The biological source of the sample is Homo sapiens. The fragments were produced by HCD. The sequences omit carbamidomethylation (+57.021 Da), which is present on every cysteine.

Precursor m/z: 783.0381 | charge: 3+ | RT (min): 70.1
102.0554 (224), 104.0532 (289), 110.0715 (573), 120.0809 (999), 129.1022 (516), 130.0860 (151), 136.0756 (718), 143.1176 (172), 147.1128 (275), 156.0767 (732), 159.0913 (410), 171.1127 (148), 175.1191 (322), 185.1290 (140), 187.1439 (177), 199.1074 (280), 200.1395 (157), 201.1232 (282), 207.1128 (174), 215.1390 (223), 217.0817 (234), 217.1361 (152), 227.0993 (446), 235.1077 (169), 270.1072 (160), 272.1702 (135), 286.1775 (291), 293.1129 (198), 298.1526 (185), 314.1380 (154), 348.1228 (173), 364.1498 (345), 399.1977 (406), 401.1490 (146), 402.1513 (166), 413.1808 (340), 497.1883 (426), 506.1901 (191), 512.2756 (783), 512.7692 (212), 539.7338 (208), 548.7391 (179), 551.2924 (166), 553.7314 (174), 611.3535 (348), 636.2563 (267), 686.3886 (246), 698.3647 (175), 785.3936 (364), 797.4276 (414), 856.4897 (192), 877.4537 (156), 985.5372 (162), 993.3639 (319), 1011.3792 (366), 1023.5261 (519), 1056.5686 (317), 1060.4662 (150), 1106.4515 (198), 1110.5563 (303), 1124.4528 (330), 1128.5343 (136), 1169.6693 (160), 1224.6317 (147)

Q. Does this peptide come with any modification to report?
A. Yes, modified as follows: oxidation on M3.

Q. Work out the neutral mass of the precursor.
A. Taking the proton mass 1.00728 off the m/z and then multiplying by 3 gives 2346.092 Da.

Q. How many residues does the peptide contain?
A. The peptide is 21 residues long.

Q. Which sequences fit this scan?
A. FGM(ox)HFCGGTLISPEWVLTAAH
Confidence in the match: confident
Other candidates: none close

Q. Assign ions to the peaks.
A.
* 102.0554 = imm. E
* 104.0532 = imm. M
* 110.0715 = imm. H
* 120.0809 = imm. F
* 156.0767 = y1
* 159.0913 = imm. W
* 187.1439 = TL-CO internal
* 201.1232 = IS internal
* 215.1390 = TL internal
* 286.1775 = LTA internal
* 298.1526 = y3
* 399.1977 = y4
* 413.1808 = PEW internal
* 497.1883 = b9-H2O++
* 506.1901 = b9++
* 512.2756 = y5
* 553.7314 = b10-H2O++
* 611.3535 = y6
* 636.2563 = b5
* 797.4276 = y7
* 993.3639 = b9-H2O
* 1011.3792 = b9
* 1023.5261 = y9
* 1060.4662 = b10-CH4SO
* 1106.4515 = b10-H2O
* 1110.5563 = y10
* 1124.4528 = b10

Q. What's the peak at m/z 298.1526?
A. That peak, m/z 298.1526, is y3: the last 3 residues (AAH), charge 1+.

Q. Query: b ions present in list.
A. b5, b9 and b10.

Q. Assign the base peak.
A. m/z 120.0809 = imm. F; the immonium ion of phenylalanine.